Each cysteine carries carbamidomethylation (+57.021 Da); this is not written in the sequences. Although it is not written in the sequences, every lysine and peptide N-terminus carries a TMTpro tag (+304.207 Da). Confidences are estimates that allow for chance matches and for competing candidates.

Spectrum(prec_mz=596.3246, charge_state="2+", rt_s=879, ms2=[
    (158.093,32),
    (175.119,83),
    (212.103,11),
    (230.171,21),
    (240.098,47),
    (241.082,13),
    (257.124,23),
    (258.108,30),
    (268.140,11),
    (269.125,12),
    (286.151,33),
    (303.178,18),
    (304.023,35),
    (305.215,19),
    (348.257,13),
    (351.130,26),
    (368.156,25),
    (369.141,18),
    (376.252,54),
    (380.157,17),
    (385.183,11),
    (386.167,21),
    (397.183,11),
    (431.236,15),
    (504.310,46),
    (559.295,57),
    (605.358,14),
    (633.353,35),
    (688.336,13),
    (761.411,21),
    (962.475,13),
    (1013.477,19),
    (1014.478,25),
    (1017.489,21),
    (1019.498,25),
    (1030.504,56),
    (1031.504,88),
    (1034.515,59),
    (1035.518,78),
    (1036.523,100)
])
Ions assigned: [(175.119, "y1 +R"), (303.178, "y2 +Q"), (431.236, "y3 +Q"), (559.295, "y4 +Q"), (688.336, "y5 +E"), (376.252, "b1 +A"), (504.310, "b2 +Q"), (633.353, "b3 +E"), (761.411, "b4 +Q"), (158.093, "y1-17"), (286.151, "y2-17"), (348.257, "a1"), (605.358, "a3"), (368.156, "QEQ-18 internal"), (385.183, "QQQ internal"), (386.167, "QEQ internal"), (305.215, "intact tag")]
Peptide: AQEQQQR
Certainty: 0.99
Not ruled out: none found
Elemental formula: C42[13C]7H83N15[15N]2O17
Precursor error: +1.5 ppm
Precursor neutral mass: 1190.635 Da
Order not shown by the fragments: none

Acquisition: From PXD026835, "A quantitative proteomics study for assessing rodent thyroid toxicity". This sample is of Rattus norvegicus origin. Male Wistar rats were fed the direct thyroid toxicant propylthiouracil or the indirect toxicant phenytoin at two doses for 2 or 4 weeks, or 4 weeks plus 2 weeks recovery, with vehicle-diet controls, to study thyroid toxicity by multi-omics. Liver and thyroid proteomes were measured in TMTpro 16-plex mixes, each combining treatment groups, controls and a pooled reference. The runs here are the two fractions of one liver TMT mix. The sample: strain: Wistar (RjHan:WI), male; material: liver; fraction: 1. Enzymatic digestion was performed using trypsin. Fragmentation was carried out by HCD, with Q Exactive HF as the instrument.